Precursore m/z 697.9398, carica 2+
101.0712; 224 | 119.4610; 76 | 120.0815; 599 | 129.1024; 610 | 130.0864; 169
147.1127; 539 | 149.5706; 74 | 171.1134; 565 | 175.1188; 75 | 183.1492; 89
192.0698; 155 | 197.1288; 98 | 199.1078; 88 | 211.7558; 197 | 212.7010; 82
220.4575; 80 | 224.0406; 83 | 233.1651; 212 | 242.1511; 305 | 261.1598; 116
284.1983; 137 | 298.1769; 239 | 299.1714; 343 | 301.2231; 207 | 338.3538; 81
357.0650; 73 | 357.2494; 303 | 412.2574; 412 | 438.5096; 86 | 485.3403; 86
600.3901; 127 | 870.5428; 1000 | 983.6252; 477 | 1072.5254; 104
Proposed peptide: IGLQIGTLNKPIK, 99%
Modified residues: none; Intensity explained: 64%; Bonds covered: 7 of 12; Measured neutral mass: 1393.865 Da
Labelled peaks:
| m/z | ion |
|---|---|
| 147.1127 | y(1) |
| 357.2494 | y(3) |
| 485.3403 | y(4) |
| 870.5428 | y(8) |
| 983.6252 | y(9) |
| 171.1134 | b(2) |
| 284.1983 | b(3) |
| 412.2574 | b(4) |
| 129.1024 | y(1)-H2O |
| 130.0864 | y(1)-NH3 |
| 242.1511 | LQ internal |
| 299.1714 | GLQ internal |
| 101.0712 | imm(Q) |

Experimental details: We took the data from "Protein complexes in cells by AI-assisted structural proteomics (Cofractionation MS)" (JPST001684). Taxonomy: Bacillus subtilis subsp. subtilis str. 168. Digestion: trypsin. MS/MS acquired on Q Exactive.